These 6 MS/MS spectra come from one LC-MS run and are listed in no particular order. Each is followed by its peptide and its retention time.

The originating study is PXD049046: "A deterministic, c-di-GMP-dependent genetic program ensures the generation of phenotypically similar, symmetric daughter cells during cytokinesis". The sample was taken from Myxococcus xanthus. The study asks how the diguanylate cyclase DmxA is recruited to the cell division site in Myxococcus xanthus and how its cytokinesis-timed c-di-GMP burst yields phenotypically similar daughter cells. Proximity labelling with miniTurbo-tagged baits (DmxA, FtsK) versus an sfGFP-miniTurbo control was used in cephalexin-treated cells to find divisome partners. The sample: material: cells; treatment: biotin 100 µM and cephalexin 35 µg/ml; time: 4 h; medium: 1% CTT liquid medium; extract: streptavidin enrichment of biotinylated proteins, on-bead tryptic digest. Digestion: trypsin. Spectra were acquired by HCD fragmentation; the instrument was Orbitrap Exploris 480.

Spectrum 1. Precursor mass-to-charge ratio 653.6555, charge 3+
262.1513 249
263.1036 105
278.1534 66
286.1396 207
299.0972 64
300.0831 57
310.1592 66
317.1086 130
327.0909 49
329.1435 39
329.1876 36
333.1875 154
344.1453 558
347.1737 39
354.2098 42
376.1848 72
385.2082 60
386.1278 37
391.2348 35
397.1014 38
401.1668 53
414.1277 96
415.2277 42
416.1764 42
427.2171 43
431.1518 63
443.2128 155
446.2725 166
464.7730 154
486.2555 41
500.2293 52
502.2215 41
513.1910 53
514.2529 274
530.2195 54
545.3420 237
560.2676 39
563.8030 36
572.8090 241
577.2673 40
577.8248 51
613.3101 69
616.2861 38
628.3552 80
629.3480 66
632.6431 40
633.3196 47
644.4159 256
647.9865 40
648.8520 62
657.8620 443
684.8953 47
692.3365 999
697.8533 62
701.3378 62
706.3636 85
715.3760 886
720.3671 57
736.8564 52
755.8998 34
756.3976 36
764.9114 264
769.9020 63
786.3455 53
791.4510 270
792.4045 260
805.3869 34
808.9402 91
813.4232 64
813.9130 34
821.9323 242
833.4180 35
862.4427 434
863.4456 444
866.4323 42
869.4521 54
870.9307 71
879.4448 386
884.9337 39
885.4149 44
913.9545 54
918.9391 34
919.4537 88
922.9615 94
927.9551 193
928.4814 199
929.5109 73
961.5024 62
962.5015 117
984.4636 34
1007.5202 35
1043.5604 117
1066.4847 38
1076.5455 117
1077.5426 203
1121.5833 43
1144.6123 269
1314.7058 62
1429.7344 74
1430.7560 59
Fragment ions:
  333.1875 y3 +TGR
  446.2725 y4 +I
  545.3420 y5 +V
  644.4159 y6 +V
  464.7730 y8^2 +HF
  1043.5604 y9 +D
  1144.6123 y10 +T
  572.8090 y10^2
  629.3480 y11^2 +I
  1314.7058 y12 +G
  657.8620 y12^2
  1429.7344 y13 +D
  715.3760 y13^2
  764.9114 y14^2 +V
  821.9323 y15^2 +N
  879.4448 y16^2 +D
  922.9615 y17^2 +S
  317.1086 b3 +NSD
  431.1518 b4 +N
  530.2195 b5 +V
  563.8030 y10-H2O^2
  648.8520 y12-H2O^2
  706.3636 y13-H2O^2
  755.8998 y14-H2O^2
  756.3976 y14-NH3^2
  813.4232 y15-NH3^2
  870.9307 y16-NH3^2
  913.9545 y17-H2O^2
  299.0972 b3-H2O
  300.0831 b3-NH3
  414.1277 b4-NH3
  513.1910 b5-NH3
  805.3869 b15-NH3^2
  647.9865 precursor-NH3^3
  286.1396 int(DGI)
  329.1435 int(DNV)
  385.2082 int(VDGI)
  416.1764 int(SDNV)
Peptide call: NSDNVDGITDHFVVITGR
Confidence: firm, 99%
Probable second peptide in the scan: DIDVAVPFADSR (2+, m/z 652.83): y2 262.1513, b3 344.1453, b4 443.2128, b5 514.2529, y6 692.3365, y8 862.4427, b9 928.4814
Eluted at 26.0 min

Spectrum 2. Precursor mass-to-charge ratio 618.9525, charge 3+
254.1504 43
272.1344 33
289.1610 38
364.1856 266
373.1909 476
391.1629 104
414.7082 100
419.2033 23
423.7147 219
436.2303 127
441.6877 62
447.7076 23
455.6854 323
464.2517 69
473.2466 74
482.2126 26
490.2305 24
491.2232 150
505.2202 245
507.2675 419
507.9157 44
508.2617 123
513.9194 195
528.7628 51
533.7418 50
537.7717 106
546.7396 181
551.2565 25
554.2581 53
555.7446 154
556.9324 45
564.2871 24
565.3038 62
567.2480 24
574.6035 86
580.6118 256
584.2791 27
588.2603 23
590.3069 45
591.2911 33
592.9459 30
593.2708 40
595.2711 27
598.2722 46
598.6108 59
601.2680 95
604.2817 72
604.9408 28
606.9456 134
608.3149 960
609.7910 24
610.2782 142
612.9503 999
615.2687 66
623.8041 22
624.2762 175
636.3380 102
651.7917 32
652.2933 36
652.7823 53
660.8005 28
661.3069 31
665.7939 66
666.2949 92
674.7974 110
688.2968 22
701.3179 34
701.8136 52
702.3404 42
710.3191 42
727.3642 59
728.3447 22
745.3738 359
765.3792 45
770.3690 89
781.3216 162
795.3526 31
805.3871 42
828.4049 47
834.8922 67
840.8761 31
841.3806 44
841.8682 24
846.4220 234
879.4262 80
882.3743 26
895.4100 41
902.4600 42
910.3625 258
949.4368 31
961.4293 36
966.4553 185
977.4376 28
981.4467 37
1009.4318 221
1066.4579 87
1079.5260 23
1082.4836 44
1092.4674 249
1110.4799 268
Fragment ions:
  289.1610 y2 +NR
  436.2303 y3 +F
  507.2675 y4 +A
  608.3149 y5 +T
  745.3738 y6 +H
  373.1909 y6^2
  846.4220 y7 +T
  423.7147 y7^2
  473.2466 y8^2 +V
  537.7717 y9^2 +E
  770.3690 y13^2
  513.9194 y13^3
  834.8922 y14^2 +E
  556.9324 y14^3
  580.6118 y15^3 +A
  666.2949 b6
  781.3216 b7 +D
  391.1629 b7^2
  910.3625 b8 +E
  455.6854 b8^2
  1009.4318 b9 +V
  505.2202 b9^2
  1110.4799 b10 +T
  555.7446 b10^2
  624.2762 b11^2 +H
  674.7974 b12^2 +T
  710.3191 b13^2 +A
  840.8761 b15^2 +FN
  272.1344 y2-NH3
  419.2033 y3-NH3
  590.3069 y5-H2O
  591.2911 y5-NH3
  727.3642 y6-H2O
  728.3447 y6-NH3
  364.1856 y6-H2O^2
  828.4049 y7-H2O
  414.7082 y7-H2O^2
  528.7628 y9-H2O^2
  1092.4674 b10-H2O
  546.7396 b10-H2O^2
  615.2687 b11-H2O^2
  665.7939 b12-H2O^2
  882.3743 a8
  1082.4836 a10
  612.9503 precursor-H2O^3
  841.3806 b15^2 13C
Peptide call: DAEHRGDEVTHTAFNR
Confidence: firm, 99%
Probable second peptide in the scan: ASISNEATGM(ox)IK (2+, m/z 619.31): y4 464.2517, y5 565.3038, y6 636.3380, y7 765.3792, y8 879.4262, y9 966.4553
Eluted at 12.2 min

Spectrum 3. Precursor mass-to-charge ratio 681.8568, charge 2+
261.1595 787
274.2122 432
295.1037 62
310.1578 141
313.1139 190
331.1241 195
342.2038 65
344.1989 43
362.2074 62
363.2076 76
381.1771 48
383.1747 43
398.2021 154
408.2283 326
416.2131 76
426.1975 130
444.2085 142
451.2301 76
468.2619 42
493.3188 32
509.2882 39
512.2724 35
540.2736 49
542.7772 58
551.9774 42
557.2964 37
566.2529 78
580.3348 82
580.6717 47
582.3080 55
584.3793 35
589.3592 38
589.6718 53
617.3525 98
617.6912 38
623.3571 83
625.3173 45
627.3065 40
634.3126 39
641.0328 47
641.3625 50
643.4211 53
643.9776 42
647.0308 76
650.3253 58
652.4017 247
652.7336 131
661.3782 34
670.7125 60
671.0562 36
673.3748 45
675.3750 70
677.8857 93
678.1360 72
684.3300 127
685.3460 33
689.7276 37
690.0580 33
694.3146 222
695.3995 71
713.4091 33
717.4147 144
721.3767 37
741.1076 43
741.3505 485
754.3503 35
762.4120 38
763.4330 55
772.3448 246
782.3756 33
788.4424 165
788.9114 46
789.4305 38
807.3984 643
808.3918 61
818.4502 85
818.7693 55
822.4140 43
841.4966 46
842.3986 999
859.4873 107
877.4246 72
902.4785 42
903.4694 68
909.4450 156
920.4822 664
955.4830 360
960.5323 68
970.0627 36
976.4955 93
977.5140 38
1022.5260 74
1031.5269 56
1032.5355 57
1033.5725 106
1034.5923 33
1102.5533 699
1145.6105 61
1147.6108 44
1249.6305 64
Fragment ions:
  540.2736 y4
  627.3065 y5 +S
  684.3300 y6 +G
  741.3505 y7 +G
  842.3986 y8 +T
  955.4830 y9 +I
  1102.5533 y10 +F
  261.1595 b2 +FI
  408.2283 b3 +F
  542.7772 y10-H2O^2
  344.1989 int(FIT-H2O)
  362.2074 int(FIT)
Peptide call: FIFITGGSYTTR
Confidence: firm, 99%
Eluted at 26.7 min

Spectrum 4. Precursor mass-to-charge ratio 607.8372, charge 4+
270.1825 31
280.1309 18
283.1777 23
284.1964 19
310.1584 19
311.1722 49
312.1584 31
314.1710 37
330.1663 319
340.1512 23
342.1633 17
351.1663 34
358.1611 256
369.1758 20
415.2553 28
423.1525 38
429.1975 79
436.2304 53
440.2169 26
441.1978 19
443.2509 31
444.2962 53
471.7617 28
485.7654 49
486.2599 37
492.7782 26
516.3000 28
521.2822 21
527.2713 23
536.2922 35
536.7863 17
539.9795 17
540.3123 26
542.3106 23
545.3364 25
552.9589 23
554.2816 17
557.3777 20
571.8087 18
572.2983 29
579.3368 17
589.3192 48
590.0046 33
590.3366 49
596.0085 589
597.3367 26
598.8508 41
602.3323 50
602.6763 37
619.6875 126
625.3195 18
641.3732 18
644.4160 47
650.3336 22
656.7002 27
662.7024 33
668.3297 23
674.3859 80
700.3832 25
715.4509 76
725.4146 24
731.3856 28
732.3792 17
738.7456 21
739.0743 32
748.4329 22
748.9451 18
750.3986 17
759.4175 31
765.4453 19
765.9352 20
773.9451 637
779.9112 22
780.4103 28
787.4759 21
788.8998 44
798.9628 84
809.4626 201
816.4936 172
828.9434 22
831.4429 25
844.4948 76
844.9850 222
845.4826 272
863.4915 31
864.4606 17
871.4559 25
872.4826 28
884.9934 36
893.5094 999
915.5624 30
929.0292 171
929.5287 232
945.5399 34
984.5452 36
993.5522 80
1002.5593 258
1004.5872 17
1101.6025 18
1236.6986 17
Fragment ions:
  444.2962 y4
  557.3777 y5 +I
  644.4160 y6 +S
  715.4509 y7 +A
  816.4936 y8 +T
  915.5624 y9 +V
  1236.6986 y12 +PSH
  725.4146 y14^2 +GR
  773.9451 y15^2 +P
  516.3000 y15^3
  809.4626 y16^2 +A
  539.9795 y16^3
  844.9850 y17^2 +A
  893.5094 y18^2 +P
  596.0085 y18^3
  929.0292 y19^2 +A
  619.6875 y19^3
  993.5522 y20^2 +E
  662.7024 y20^3
  738.7456 y22^3 +DL
  330.1663 b3 +TLD
  443.2509 b4 +L
  572.2983 b5 +E
  884.9934 y18-NH3^2
  984.5452 y20-H2O^2
  312.1584 b3-H2O
  554.2816 b5-H2O
  625.3195 b6-H2O
  415.2553 a4
  270.1825 int(GLV)
  284.1964 int(IGL)
  311.1722 int(APAA)
  314.1710 int(LEA)
  340.1512 int(DLE-H2O)
  358.1611 int(DLE)
  369.1758 int(EAPA)
  429.1975 int(DLEA)
  540.3123 y16^3 13C
  739.0743 y22^3 13C
  845.4826 y17^2 13C
  929.5287 y19^2 13C
Peptide call: TLDLEAPAAPGRPSHVTASIGLVR
Confidence: firm, 99%
Eluted at 24.9 min

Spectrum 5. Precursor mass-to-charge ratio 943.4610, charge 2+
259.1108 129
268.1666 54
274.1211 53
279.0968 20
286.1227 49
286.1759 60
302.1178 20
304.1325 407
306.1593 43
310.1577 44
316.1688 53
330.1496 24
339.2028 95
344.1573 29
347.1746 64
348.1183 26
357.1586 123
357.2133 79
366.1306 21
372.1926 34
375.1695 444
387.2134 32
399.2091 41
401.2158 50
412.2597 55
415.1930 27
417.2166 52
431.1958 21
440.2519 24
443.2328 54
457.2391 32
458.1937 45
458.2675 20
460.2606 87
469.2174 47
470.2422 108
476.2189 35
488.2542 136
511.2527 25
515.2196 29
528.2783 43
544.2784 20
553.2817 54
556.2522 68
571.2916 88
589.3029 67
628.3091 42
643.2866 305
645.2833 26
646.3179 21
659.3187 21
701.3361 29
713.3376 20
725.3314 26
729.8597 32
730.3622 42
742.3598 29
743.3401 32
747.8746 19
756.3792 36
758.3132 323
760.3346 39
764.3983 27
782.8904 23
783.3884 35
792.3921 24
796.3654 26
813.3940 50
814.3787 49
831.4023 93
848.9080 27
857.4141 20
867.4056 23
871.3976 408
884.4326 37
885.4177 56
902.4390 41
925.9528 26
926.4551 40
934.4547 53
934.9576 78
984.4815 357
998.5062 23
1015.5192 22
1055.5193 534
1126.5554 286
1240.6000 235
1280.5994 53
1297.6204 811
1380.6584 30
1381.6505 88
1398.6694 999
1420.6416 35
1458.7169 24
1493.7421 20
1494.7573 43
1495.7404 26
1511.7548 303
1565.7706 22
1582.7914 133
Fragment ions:
  306.1593 y2 +MR
  469.2174 y3 +Y
  556.2522 y4 +S
  643.2866 y5 +S
  758.3132 y6 +D
  871.3976 y7 +L
  984.4815 y8 +L
  1055.5193 y9 +A
  1126.5554 y10 +A
  1240.6000 y11 +N
  1297.6204 y12 +G
  1398.6694 y13 +T
  1511.7548 y14 +L
  756.3792 y14^2
  1582.7914 y15 +A
  857.4141 y16^2 +M
  304.1325 b3 +TAM
  375.1695 b4 +A
  488.2542 b5 +L
  589.3029 b6 +T
  646.3179 b7 +G
  831.4023 b9 +NA
  902.4390 b10 +A
  1015.5192 b11 +L
  1280.5994 y12-NH3
  1380.6584 y13-H2O
  1381.6505 y13-NH3
  1493.7421 y14-H2O
  1565.7706 y15-NH3
  782.8904 y15-H2O^2
  783.3884 y15-NH3^2
  848.9080 y16-NH3^2
  286.1227 b3-H2O
  357.1586 b4-H2O
  470.2422 b5-H2O
  571.2916 b6-H2O
  628.3091 b7-H2O
  742.3598 b8-H2O
  743.3401 b8-NH3
  813.3940 b9-H2O
  814.3787 b9-NH3
  884.4326 b10-H2O
  885.4177 b10-NH3
  998.5062 b11-NH3
  347.1746 a4
  460.2606 a5
  934.4547 precursor-H2O^2
  268.1666 int(ALT-H2O)
  274.1211 int(AMA)
  286.1759 int(ALT)
  316.1688 int(MAL)
  344.1573 int(TGNA)
  417.2166 int(MALT)
  934.9576 precursor-H2O^2 13C
Peptide call: TAMALTGNAALLDSSYMR
Confidence: firm, 99%
Eluted at 28.1 min

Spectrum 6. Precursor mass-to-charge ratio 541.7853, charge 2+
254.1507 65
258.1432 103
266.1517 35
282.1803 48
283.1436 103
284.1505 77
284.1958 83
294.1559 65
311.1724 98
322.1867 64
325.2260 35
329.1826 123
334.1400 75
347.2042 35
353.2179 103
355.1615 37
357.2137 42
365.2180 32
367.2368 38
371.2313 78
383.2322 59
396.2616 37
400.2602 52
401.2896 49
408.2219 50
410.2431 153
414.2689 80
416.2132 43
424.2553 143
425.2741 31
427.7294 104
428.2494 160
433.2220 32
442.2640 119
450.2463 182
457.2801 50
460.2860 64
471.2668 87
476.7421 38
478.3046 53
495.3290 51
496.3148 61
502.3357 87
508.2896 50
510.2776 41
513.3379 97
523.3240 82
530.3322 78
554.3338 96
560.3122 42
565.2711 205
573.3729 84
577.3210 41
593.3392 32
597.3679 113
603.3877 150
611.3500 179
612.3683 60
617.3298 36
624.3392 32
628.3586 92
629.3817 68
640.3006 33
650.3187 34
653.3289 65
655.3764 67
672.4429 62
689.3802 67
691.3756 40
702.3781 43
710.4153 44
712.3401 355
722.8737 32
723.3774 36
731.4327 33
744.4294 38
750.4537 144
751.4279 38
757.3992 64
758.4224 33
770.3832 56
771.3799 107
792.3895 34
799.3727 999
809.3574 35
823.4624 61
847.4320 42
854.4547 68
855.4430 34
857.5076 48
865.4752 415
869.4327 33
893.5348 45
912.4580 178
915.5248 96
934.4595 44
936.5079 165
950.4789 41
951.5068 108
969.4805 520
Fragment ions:
  322.1867 y2 +FR
  450.2463 y3 +Q
  565.2711 y4 +D
  283.1436 y4^2
  712.3401 y5 +F
  799.3727 y6 +S
  912.4580 y7 +L
  969.4805 y8 +G
  284.1958 b3 +LGL
  371.2313 b4 +S
  433.2220 y3-NH3
  353.2179 b4-H2O
  258.1432 int(GLS)
Peptide call: LGLSFDQFR
Confidence: firm, 99%
Probable second peptide in the scan: FADFTLITR (2+, m/z 542.29): b3 334.1400, y4 502.3357, y6 750.4537, y7 865.4752
Eluted at 27.3 min